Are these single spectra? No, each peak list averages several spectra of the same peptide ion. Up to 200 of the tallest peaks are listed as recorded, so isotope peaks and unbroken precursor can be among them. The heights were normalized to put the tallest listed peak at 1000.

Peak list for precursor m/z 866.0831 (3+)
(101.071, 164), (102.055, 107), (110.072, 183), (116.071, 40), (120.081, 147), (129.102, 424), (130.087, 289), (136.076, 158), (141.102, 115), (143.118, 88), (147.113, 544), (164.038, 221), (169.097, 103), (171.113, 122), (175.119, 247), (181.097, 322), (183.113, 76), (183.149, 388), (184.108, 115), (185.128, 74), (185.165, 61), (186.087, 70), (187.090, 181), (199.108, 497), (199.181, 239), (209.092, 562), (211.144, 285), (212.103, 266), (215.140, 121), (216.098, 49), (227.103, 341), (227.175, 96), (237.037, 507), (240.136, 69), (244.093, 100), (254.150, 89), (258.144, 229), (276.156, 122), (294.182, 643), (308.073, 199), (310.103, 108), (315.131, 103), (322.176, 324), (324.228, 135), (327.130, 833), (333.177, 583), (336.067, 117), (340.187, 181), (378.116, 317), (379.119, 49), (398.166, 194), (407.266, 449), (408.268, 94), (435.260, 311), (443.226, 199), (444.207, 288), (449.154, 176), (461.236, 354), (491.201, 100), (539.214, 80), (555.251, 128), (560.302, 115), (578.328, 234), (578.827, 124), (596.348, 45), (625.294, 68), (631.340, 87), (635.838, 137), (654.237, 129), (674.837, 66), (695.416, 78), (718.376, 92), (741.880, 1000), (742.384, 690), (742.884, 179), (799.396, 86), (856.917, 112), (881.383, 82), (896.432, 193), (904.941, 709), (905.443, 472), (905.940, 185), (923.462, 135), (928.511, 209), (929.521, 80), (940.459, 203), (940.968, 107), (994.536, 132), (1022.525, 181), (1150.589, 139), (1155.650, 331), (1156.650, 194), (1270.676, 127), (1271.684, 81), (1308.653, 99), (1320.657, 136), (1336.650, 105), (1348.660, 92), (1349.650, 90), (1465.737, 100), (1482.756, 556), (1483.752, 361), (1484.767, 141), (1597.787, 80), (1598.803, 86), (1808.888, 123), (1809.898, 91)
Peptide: [+104.0262]-EPILC[+57.0215]APNDPDDARPLSAVQGEK
Chance of being right: 0.75
Other contenders: [+104.0262]-EPIIC[+57.0215]APNDPDDARPLSAVQGEK (confidence 0.20)
Ions assigned, assuming the first: 147.113 y1, 276.156 y2, 333.177 y3, 461.236 y4, 560.302 y5, 631.340 y6, 718.376 y7, 928.511 y9, 1155.650 y11, 578.328 y11 2+, 1270.676 y12, 635.838 y12 2+, 1482.756 y14, 741.880 y14 2+, 1597.787 y15, 799.396 y15 2+, 1808.888 y17, 904.941 y17 2+, 940.459 y18 2+, 129.102 y1-H2O, 130.087 y1-NH3, 258.144 y2-H2O, 443.226 y4-H2O, 1465.737 y14-NH3, 896.432 y17-NH3 2+, 315.131 int. QGE, 324.228 int. PIL, 327.130 int. PND, 398.166 int. APND, 539.214 int. PNDPD, 555.251 int. PDDAR, 596.348 int. PLSAVQ, 654.237 int. PNDPDD, 101.071 immonium Q, 102.055 immonium E, 578.827 y11 2+ isotope, 742.384 y14 2+ isotope, 742.884 y14 2+ 2nd isotope, 905.443 y17 2+ isotope, 905.940 y17 2+ 2nd isotope, 929.521 y9 isotope, 940.968 y18 2+ isotope, 1156.650 y11 isotope, 1271.684 y12 isotope, 1483.752 y14 isotope, 1484.767 y14 2nd isotope, 1598.803 y15 isotope, 1809.898 y17 isotope

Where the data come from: The specimen is from Escherichia coli. Peptides were fragmented with HCD.